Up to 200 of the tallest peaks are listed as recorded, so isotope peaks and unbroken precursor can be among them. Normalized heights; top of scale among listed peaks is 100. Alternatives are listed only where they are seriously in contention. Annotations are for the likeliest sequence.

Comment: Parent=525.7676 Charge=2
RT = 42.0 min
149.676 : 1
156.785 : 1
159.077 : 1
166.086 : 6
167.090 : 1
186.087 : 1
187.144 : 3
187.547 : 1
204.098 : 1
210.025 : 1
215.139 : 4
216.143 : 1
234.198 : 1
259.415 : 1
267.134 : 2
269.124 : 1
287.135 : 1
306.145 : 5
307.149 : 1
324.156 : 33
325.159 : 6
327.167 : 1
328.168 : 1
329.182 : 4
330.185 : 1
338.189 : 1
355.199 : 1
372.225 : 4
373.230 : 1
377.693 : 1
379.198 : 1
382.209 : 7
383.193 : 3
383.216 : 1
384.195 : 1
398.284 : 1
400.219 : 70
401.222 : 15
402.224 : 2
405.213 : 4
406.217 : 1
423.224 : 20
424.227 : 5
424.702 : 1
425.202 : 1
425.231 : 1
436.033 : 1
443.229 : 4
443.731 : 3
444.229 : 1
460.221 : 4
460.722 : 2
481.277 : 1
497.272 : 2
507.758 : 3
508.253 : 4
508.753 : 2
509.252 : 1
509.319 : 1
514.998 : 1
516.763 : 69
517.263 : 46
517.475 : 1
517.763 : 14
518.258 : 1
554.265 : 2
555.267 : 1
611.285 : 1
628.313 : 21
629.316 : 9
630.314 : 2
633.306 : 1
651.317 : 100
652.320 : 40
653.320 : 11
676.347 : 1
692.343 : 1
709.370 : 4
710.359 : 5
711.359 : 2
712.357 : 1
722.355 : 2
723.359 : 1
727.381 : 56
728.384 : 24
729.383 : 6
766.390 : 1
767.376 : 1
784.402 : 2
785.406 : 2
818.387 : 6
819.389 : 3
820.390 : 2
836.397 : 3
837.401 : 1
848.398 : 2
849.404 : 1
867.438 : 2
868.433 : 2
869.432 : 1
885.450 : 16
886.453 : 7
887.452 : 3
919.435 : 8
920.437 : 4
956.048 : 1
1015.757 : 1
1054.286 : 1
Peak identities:
* 159.08 = int. GT
* 166.09 = y1
* 167.09 = y1 isotope
* 186.09 = int. NA
* 187.14 = a2
* 215.14 = b2
* 216.14 = b2 isotope
* 267.13 = y2
* 306.15 = y3-18
* 307.15 = y3-18 isotope
* 324.16 = y3
* 325.16 = y3 isotope
* 328.17 = int. PMV
* 329.18 = b3
* 330.19 = b3 isotope
* 372.23 = a4
* 373.23 = a4 isotope
* 382.21 = b4-18
* 383.19 = b4-17
* 383.22 = b4-18 isotope
* 384.20 = b4-17 isotope
* 400.22 = b4
* 401.22 = b4 isotope
* 402.22 = b4 2nd isotope
* 405.21 = y4-18
* 406.22 = y4-18 isotope
* 423.22 = y4
* 424.23 = y4 isotope
* 425.23 = y4 2nd isotope
* 497.27 = b5
* 516.76 = parent-18^2
* 517.26 = parent-18^2 isotope
* 517.76 = parent-18^2 2nd isotope
* 554.27 = y5
* 555.27 = y5 isotope
* 611.29 = b6-17
* 628.31 = b6
* 629.32 = b6 isotope
* 630.31 = b6 2nd isotope
* 633.31 = y6-18
* 651.32 = y6
* 652.32 = y6 isotope
* 653.32 = y6 2nd isotope
* 709.37 = b7-18
* 710.36 = b7-17
* 711.36 = b7-17 isotope
* 712.36 = b7-17 2nd isotope
* 722.36 = y7
* 723.36 = y7 isotope
* 727.38 = b7
* 728.38 = b7 isotope
* 729.38 = b7 2nd isotope
* 766.39 = b8-18
* 767.38 = b8-17
* 784.40 = b8
* 785.41 = b8 isotope
* 818.39 = y8-18
* 819.39 = y8-18 isotope
* 820.39 = y8-18 2nd isotope
* 836.40 = y8
* 837.40 = y8 isotope
* 867.44 = b9-18
* 885.45 = b9
* 886.45 = b9 isotope
* 887.45 = b9 2nd isotope
Plausible peptides:
  TINAPMVGTF 99%
Modified residues: none; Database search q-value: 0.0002; Residues whose order the peaks leave open: T1-I2

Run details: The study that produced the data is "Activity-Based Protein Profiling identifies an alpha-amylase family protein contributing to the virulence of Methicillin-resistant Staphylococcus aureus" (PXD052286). The sample material stems from Staphylococcus aureus. Conditions of this sample: strain: USA300 JE2; material: cells; medium: tryptic soy agar with 100 mM MgCl2; time: 24 h growth; extract: streptavidin enrichment of probe-labelled proteins. Proteins were subjected to digestion with trypsin. Instrument: LTQ Orbitrap, CID.